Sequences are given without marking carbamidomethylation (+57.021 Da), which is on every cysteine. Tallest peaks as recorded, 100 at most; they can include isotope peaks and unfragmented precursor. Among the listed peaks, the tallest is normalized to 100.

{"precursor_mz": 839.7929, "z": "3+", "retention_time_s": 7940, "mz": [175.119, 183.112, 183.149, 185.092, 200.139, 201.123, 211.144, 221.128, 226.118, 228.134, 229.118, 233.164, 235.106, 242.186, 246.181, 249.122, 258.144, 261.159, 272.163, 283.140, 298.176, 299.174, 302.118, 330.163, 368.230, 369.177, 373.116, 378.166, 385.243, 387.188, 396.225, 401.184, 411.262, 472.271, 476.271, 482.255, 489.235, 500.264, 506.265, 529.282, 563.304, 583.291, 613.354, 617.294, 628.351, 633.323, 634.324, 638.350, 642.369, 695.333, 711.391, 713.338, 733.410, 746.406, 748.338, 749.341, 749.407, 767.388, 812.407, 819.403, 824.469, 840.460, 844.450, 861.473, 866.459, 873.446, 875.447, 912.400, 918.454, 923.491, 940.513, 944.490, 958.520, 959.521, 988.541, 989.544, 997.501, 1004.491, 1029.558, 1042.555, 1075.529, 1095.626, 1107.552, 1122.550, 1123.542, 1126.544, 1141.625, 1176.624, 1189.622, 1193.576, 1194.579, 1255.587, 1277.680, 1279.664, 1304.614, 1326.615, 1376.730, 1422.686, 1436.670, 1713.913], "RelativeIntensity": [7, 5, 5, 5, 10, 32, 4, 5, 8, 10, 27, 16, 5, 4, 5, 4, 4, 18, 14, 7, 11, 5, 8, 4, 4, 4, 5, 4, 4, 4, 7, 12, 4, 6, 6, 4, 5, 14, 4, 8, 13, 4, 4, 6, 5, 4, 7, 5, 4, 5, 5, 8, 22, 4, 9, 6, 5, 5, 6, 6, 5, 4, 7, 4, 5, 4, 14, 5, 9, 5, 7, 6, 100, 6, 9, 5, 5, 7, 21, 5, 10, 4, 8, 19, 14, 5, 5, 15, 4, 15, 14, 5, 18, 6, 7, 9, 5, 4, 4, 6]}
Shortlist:
* VETGIIKPGM[Oxidation]VVTFAPQGLSTEVK 0.99
Formula: C113H189N27O35S
Share of listed intensity explained: 44%
Backbone bonds with an ion: 16 of 23
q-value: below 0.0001
Taxon: Schistosoma mansoni
Residues the ladder does not order: V1-E2, K7-M10, G18-L19, T21-E22, V23-K24
Annotation:
* 958.52 = y9
* 201.12 = a2
* 229.12 = b2
* 733.41 = y7
* 1029.56 = y10
* 1277.68 = y12
* 1176.62 = y11
* 500.26 = b5
* 563.30 = y5
* 401.18 = int PGM[Oxidation]V
* 302.12 = int PGM[Oxidation]
* 844.45 = y8-NH3
* 940.51 = y9-H2O
* 283.14 = int PQG
* 396.23 = int PQGL
* 944.49 = y18-NH3^2+
* 959.52 = y9 iso1
* 476.27 = y4
* 246.18 = y2
* 1141.63 = b11
* 1376.73 = y13
* 1042.56 = b10
* 330.16 = b3
* 258.14 = int GLS
* 369.18 = b4-H2O
* 861.47 = y8
* 613.35 = b6
* 387.19 = b4
* 385.24 = int TGII
* 482.26 = b5-H2O

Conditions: The sample was prepared from Schistosoma mansoni. Experimental condition: material: male head; time: adult, 45 days after mouse infection; sex: male. Digested with trypsin.